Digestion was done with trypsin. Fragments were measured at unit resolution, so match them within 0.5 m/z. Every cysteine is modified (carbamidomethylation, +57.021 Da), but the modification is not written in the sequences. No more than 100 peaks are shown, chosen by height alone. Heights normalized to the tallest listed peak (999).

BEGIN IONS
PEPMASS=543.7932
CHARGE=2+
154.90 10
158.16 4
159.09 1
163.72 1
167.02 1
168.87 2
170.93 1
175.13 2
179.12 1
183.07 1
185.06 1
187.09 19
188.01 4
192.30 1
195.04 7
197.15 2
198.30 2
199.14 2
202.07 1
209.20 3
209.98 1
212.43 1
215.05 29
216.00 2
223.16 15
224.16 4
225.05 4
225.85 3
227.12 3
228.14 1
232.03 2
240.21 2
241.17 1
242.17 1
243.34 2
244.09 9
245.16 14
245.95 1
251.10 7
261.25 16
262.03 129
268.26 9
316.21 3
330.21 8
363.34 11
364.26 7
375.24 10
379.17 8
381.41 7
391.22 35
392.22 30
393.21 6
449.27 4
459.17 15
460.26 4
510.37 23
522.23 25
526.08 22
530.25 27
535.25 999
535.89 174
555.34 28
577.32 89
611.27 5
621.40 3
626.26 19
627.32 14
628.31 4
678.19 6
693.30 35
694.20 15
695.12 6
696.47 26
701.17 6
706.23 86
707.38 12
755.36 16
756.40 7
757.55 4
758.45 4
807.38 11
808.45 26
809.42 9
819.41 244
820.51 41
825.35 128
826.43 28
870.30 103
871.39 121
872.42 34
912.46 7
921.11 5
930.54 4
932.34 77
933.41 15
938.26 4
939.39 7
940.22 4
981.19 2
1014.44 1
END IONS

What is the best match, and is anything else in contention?
(+26.02)-KLLEGEESR
Confidence: good

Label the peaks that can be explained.
262.03 -> y2; 391.22 -> y3; 510.37 -> b4; 535.25 -> precursor-H2O^2+; 577.32 -> y5; 696.47 -> b6; 706.23 -> y6; 707.38 -> y6 iso1; 808.45 -> b7-NH3; 809.42 -> b7-NH3 iso1; 819.41 -> y7; 820.51 -> y7 iso1; 825.35 -> b7; 826.43 -> b7 iso1; 932.34 -> y8; 933.41 -> y8 iso1

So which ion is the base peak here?
The signal at m/z 535.25 is annotated precursor-H2O^2+: the whole peptide after loss of water.

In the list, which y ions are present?
y2, y3, y5, y6, y7 and y8.